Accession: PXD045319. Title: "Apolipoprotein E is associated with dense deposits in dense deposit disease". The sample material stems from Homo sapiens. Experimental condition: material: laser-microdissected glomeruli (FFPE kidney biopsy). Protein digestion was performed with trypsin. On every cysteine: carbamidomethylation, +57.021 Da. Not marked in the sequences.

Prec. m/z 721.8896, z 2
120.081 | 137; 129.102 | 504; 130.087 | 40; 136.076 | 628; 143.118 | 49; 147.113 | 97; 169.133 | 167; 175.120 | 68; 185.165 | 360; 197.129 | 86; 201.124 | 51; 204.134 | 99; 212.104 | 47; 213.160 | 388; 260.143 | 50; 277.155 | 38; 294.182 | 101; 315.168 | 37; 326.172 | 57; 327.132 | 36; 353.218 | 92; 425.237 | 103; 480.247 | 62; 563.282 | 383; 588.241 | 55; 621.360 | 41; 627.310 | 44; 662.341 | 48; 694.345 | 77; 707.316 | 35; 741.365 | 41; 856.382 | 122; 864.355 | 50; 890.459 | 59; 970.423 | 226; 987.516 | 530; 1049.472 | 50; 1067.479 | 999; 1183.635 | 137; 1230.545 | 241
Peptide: MKPVPDLVPGN(deam)FK
Est. probability: 0.65
Close rivals: another sequence or form (0.35)
What each peak is: 147.113 (y1), 294.182 (y2), 563.282 (y5), 662.341 (y6), 890.459 (y8), 987.516 (y9), 1183.635 (y11), 260.143 (b2), 129.102 (y1-H2O), 130.087 (y1-NH3), 277.155 (y2-NH3), 326.172 (PDL internal), 425.237 (VPDL internal), 621.360 (PVPDLV internal), 120.081 (imm(F))